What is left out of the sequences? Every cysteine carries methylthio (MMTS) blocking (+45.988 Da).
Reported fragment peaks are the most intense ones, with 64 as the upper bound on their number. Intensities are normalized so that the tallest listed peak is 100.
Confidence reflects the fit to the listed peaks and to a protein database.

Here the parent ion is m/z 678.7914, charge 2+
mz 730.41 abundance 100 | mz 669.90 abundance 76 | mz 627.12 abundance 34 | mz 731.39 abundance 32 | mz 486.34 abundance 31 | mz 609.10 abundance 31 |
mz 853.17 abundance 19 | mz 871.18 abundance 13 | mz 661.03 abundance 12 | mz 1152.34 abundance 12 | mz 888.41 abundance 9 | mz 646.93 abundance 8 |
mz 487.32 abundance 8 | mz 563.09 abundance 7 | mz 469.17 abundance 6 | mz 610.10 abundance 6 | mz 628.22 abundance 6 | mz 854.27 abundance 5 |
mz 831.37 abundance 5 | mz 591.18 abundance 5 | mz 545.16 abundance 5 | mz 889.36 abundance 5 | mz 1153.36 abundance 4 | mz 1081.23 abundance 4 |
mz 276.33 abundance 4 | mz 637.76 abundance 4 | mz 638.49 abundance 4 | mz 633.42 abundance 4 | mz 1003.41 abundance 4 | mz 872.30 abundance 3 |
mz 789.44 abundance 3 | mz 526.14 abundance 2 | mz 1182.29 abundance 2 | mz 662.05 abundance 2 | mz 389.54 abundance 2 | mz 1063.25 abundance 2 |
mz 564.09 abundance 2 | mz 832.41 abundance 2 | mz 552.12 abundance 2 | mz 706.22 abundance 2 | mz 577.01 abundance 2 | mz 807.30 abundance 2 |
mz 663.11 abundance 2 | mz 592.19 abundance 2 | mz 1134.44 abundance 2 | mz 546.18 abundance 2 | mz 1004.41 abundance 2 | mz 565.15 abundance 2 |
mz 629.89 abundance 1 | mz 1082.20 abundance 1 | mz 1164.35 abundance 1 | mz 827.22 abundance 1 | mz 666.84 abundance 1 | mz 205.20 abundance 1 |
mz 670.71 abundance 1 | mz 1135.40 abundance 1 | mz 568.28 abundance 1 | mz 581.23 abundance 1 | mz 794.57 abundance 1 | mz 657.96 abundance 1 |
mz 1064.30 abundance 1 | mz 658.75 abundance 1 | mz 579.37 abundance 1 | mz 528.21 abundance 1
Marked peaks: 276.33 y2 +TR, 486.34 y4 +PI, 633.42 y5 +F, 730.41 y6 +P, 831.37 y7 +T, 888.41 y8 +G, 1003.41 y9 +D, 1152.34 y10 +C, 526.14 b5, 627.12 b6 +T, 871.18 b8 +PF, 1081.23 b10 +PI, 1182.29 b11 +T, 609.10 b6-18, 853.17 b8-18, 1063.25 b10-18, 669.90 prec-18^2+, 487.32 y4 13C, 610.10 b6-18 13C, 628.22 b6 13C, 731.39 y6 13C, 832.41 y7 13C, 854.27 b8-18 13C, 872.30 b8 13C, 889.36 y8 13C, 1004.41 y9 13C, 1064.30 b10-18 13C, 1082.20 b10 13C, 1153.36 y10 13C
Rank 1: GM[Oxidation]CDGTPFPITR, 0.99
Formula: C56H89N15O18S3; Precursor mass error: +0.8 ppm; Intensity explained: 82%; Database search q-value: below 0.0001; Protein's organism: Bemisia tabaci; Observed mass: 1355.568 Da; Order not fixed by the main ion series: G1-M2, P9-I10

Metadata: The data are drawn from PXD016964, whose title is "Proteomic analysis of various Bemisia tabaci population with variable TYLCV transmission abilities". Organism: Bemisia tabaci. Conditions of this sample: material: whole adult insects; medium: cotton seedlings. Protein cleavage by trypsin. Measured on LTQ Orbitrap Velos. Fragment masses are of low resolution, good to about 0.5 m/z.